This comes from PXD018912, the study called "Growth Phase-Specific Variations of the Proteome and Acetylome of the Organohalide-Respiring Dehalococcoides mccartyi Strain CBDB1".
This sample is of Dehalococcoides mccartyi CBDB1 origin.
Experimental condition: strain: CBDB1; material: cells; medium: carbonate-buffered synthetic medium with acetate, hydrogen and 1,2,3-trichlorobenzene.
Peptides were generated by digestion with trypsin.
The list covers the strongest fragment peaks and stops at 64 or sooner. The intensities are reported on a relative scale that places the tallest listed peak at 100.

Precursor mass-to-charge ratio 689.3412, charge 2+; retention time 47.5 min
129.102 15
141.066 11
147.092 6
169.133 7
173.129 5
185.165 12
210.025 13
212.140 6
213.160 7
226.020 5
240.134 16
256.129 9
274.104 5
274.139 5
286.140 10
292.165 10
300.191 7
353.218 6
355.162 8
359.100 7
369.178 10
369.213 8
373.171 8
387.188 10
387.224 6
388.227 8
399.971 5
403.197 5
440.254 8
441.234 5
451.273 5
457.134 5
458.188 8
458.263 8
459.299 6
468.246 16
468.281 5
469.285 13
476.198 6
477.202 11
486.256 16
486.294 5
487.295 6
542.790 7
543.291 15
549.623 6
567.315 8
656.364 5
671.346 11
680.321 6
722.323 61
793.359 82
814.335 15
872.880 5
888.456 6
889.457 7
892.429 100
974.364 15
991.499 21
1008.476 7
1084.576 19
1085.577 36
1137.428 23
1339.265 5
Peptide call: LGDTVVAGNTW[+31.9898]GR - 35%
Precursor neutral mass: 1376.668 Da
What each peak is: 274.10 (internal GDT), 286.14 (b3), 300.19 (internal TVV), 369.18 (b4-H2O), 373.17 (internal GDTV), 387.19 (b4), 458.26 (a5), 468.25 (b5-H2O), 486.26 (b5), 567.32 (b6-H2O), 656.36 (b7), 722.32 (y6), 793.36 (y7), 892.43 (y8), 991.50 (y9)